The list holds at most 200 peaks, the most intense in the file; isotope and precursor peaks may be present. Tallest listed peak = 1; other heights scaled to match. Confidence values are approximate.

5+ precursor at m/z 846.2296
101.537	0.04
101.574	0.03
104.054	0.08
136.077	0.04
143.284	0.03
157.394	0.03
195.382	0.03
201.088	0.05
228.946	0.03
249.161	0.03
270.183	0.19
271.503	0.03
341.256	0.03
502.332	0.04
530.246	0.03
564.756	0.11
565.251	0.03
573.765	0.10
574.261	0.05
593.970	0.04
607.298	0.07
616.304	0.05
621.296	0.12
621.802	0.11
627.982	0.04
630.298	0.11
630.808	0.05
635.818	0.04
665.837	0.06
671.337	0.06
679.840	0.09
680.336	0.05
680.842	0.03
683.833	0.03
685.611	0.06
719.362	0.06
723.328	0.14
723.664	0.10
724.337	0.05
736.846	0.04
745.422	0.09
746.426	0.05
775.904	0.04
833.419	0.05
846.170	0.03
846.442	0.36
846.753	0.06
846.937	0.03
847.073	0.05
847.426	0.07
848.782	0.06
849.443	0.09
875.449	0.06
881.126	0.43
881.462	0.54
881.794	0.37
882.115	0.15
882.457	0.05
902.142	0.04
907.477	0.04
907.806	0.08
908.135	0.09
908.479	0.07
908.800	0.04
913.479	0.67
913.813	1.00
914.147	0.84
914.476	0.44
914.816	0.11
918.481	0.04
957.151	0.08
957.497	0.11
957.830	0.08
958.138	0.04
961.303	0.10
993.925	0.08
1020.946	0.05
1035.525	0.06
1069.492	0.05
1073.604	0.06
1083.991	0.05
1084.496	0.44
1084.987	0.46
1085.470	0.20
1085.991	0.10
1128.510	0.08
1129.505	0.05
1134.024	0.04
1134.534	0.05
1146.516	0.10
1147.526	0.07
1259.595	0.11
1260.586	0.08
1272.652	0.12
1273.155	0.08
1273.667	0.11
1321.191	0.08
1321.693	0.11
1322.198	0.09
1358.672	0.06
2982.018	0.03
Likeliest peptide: AEVDDREPFSIVMPPPNVTGQLHMGHALDNTLQDILTR
P(correct): 0.90
Other candidates: none in contention
Modifications: none | Calculated mass: 4226.0889 Da | Precursor mass error: +5.4 ppm | Backbone bonds with an ion: 12 of 37 | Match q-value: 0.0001 | Precursor neutral mass: 4226.112 Da | Order taken from the database: A1-E2, V3-F9, P16-H23, M24-D29, N30-L32, Q33-D34, I35-R38
Annotation: 104.054 [imm M]; 201.088 [b2]; 502.332 [y4]; 530.246 [b9(2+)]; 564.756 [b10-18(2+)]; 573.765 [b10(2+)]; 574.261 [b10(2+) 13C]; 621.296 [b11-18(2+)]; 621.802 [b11-18(2+) 13C]; 630.298 [b11(2+)]; 671.337 [b12-17(2+)]; 679.840 [b12(2+)]; 680.336 [b12(2+) 13C]; 680.842 [b12(2+) 13C2]; 736.846 [b13-17(2+)]; 745.422 [y6]; 746.426 [y6 13C]; 833.419 [b15-18(2+)]; 848.782 [y23(3+)]; 849.443 [y15(2+)]; 881.126 [y24(3+)]; 881.462 [y24(3+) 13C]; 881.794 [y24(3+) 13C2]; 913.479 [y25(3+)]; 913.813 [y25(3+) 13C]; 914.147 [y25(3+) 13C2]; 914.476 [y25(3+) 13C3]; 957.151 [y26(3+)]; 1073.604 [y9]; 1128.510 [b10-18]; 1129.505 [b10-18 13C]; 1146.516 [b10]; 1147.526 [b10 13C]; 1259.595 [b11]; 1272.652 [y23(2+)]; 1273.155 [y23(2+) 13C]; 1273.667 [y23(2+) 13C2]; 1321.191 [y24(2+)]; 1321.693 [y24(2+) 13C]; 1322.198 [y24(2+) 13C2]; 1358.672 [b12]

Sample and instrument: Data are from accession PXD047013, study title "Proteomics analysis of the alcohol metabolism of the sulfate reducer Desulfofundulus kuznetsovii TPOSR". The sample derives from Desulfofundulus sp. TPOSR. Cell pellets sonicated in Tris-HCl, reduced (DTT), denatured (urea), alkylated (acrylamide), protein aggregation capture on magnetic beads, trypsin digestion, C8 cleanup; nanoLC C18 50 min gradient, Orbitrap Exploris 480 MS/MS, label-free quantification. Experimental condition: strain: TPOSR (DSM 110707); genome: GCF_011393055.1; material: cells; treatment: lactate (20 mM) as electron donor; time: mid-exponential phase. The proteins were cleaved with trypsin. Instrument: Orbitrap Exploris 480; fragmentation: HCD.